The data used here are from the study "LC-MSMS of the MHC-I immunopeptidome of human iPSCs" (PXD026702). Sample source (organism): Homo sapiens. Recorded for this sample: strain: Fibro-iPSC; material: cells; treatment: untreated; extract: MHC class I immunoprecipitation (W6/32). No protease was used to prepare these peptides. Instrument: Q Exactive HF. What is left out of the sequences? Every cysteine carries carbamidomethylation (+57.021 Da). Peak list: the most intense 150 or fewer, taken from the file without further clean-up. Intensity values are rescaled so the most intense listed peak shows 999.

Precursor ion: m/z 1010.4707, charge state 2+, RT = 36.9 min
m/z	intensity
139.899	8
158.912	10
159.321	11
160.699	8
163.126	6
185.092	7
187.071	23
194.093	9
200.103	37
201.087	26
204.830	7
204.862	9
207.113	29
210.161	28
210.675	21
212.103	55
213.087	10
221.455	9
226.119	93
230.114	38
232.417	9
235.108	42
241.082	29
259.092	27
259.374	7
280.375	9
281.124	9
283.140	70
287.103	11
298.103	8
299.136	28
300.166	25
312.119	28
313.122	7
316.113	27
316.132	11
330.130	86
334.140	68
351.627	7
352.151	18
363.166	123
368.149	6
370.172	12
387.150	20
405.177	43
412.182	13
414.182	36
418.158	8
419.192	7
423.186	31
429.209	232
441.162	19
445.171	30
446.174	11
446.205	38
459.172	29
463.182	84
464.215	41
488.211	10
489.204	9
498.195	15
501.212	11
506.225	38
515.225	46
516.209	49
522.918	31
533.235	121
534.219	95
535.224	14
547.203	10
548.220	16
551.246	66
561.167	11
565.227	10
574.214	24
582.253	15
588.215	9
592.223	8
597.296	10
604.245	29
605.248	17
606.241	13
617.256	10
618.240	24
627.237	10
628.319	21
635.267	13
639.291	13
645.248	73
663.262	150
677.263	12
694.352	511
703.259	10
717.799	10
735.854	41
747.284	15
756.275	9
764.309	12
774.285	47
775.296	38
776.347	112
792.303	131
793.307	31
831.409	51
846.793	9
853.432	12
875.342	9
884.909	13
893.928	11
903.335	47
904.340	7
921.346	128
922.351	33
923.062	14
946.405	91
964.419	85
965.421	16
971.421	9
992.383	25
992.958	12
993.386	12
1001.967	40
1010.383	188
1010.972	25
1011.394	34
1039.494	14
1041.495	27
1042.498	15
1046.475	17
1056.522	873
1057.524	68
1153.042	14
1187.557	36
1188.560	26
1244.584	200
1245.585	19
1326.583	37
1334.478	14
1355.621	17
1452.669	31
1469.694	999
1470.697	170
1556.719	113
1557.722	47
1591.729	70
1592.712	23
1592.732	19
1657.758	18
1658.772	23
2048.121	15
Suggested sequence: YAQTSPQGMPQHPPAPQGQ
ID confidence: secure
Mods: none
Molecular formula: C87H130N26O28S
Share of listed intensity explained: 63%
Bond coverage: 11 of 18
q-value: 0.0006
Protein match: Far upstream element-binding protein 1 (FUBP1, Q96AE4)
Protein positions: 626-644
Measured neutral mass: 2018.927 Da
Matched peaks:
429.209 → y4
597.296 → y6 +PA
694.352 → y7 +P
831.409 → y8 +H
1056.522 → y10 +PQ
1187.557 → y11 +M
1244.584 → y12 +G
1469.694 → y14 +PQ
1556.719 → y15 +S
235.108 → b2 +YA
363.166 → b3 +Q
464.215 → b4 +T
551.246 → b5 +S
964.419 → b9
1326.583 → b12 +PQH
1591.729 → b15 +PPA
187.071 → y2-17
412.182 → y4-17
1039.494 → y10-17
1355.621 → y13-17
1452.669 → y14-17
884.909 → y17-17^2+
446.205 → b4-18
533.235 → b5-18
534.219 → b5-17
946.405 → b9-18
207.113 → a2
185.092 → int(SP)
200.103 → int(AQ)
212.103 → int(QT-18)
226.119 → int(PQ)
230.114 → int(QT)
283.140 → int(PQG)
370.172 → int(SPQG)
414.182 → int(PQGM)
628.319 → int(PQHPPA)
639.291 → int(PQGMPQ)
535.224 → b5-17 isotope
965.421 → b9 isotope
1057.524 → y10 isotope
1188.560 → y11 isotope
1245.585 → y12 isotope
1470.697 → y14 isotope
1557.722 → y15 isotope
1592.732 → b15 isotope